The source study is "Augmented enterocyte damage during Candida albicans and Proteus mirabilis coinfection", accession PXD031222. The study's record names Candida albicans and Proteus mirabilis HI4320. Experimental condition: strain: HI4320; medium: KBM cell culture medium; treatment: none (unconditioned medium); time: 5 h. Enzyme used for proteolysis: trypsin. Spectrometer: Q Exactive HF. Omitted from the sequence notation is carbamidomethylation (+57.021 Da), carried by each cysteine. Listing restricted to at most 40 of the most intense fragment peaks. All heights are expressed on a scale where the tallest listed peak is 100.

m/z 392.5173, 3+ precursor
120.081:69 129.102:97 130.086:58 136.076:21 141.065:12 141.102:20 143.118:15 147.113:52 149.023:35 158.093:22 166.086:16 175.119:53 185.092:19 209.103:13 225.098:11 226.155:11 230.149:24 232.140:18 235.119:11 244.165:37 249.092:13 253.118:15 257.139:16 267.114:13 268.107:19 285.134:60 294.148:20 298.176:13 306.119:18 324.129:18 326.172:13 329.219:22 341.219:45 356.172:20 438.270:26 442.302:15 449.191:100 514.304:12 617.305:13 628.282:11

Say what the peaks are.
- 175.119: y(1)
- 232.140: y(2)
- 449.191: y(4)
- 225.098: y(4)^2
- 285.134: b(2)
- 356.172: b(3)
- 628.282: b(6)
- 158.093: y(1)-NH3
- 257.139: a(2)
- 120.081: immonium F

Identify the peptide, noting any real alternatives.
FHAGTNVGCGR (0.99)

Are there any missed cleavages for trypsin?
Zero.

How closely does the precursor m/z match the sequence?
The calculated m/z equals 392.5173; accordingly, the error equals -0.1 ppm.

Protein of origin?
Large ribosomal subunit protein bL27 (rpmA, B4F2A7, Proteus mirabilis), residues 45 to 55.